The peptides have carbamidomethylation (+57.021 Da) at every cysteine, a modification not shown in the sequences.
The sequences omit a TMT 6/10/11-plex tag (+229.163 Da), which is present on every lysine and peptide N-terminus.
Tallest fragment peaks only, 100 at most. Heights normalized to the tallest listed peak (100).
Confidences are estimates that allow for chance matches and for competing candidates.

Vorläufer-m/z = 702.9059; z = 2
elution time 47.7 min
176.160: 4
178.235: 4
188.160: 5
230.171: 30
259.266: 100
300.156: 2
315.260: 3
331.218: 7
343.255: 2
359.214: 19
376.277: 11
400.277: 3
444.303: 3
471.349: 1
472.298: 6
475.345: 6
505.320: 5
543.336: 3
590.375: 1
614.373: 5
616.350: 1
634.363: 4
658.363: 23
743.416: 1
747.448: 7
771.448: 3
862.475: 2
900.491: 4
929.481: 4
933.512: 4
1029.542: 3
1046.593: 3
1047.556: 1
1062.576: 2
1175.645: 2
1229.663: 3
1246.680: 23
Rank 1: EIADIEEK (90%)
Mass error: +4.2 ppm | Cleavages seen: 7 of 7 | Protein match: Uncharacterized membrane protein YhaH (yhaH, O07516) | Protein positions: 101-108 | Organism: Bacillus subtilis | Precursor neutral mass: 1403.797 Da | Stretches of unproven order: none
Fragment annotation:
- 230.171: whole tag
- 658.363: b4
- 359.214: b1
- 376.277: y1
- 331.218: a1
- 747.448: y4
- 472.298: b2
- 505.320: y2
- 634.363: y3
- 933.512: y6
- 900.491: b6
- 543.336: b3
- 1029.542: b7
- 444.303: a2
- 771.448: b5
- 1046.593: y7
- 862.475: y5
- 300.156: internal IAD
- 616.350: y3-H2O
Probable second peptide in the scan: LGVDEADVK (2+), giving b2 400.277, y2 475.345, y3 590.375, b4 614.373, b5 743.416, b7 929.481

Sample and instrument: Sample from Bacillus subtilis PY79. Protein digestion was performed with trypsin. Instrument | Orbitrap Fusion.